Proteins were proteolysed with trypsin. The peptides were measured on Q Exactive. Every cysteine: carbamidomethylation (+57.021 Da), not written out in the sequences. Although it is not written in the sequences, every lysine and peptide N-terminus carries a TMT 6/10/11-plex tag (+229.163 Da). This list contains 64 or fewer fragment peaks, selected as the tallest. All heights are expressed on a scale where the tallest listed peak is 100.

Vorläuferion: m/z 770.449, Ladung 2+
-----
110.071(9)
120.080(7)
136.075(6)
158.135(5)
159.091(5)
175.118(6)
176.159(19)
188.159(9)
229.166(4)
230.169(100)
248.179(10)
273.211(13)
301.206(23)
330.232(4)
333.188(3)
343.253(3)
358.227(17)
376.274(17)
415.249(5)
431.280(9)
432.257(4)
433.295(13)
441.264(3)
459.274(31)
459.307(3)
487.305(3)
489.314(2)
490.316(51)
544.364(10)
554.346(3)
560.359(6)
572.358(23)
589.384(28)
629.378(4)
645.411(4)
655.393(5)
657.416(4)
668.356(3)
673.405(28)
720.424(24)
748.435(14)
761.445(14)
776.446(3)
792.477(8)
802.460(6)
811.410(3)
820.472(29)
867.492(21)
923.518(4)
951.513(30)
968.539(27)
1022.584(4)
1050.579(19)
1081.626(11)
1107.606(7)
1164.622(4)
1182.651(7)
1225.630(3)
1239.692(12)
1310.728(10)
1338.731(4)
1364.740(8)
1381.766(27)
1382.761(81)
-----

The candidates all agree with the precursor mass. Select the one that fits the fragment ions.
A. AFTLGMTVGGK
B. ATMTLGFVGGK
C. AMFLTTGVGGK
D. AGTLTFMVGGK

Option D.

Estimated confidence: 0.99
Marked peaks: y1 +K at 376.274, y2 +G at 433.295, y3 +G at 490.316, y4 +V at 589.384, y5 +M at 720.424, y6 +F at 867.492, y7 +T at 968.539, y8 +L at 1081.626, y10 +GT at 1239.692, b1 +A at 301.206, b2 +G at 358.227, b3 +T at 459.274, b4 +L at 572.358, b5 +T at 673.405, b6 +F at 820.472, b7 +M at 951.513, b8 +V at 1050.579, b9 +G at 1107.606, b10 +G at 1164.622, b3-H2O at 441.264, b4-H2O at 554.346, b5-H2O at 655.393, b6-H2O at 802.460, a1 at 273.211, a2 at 330.232, a3 at 431.280, a4 at 544.364, a5 at 645.411, a6 at 792.477, a7 at 923.518, a8 at 1022.584, precursor-H2O^2 at 761.445, F immonium at 120.080, tag ion at 230.169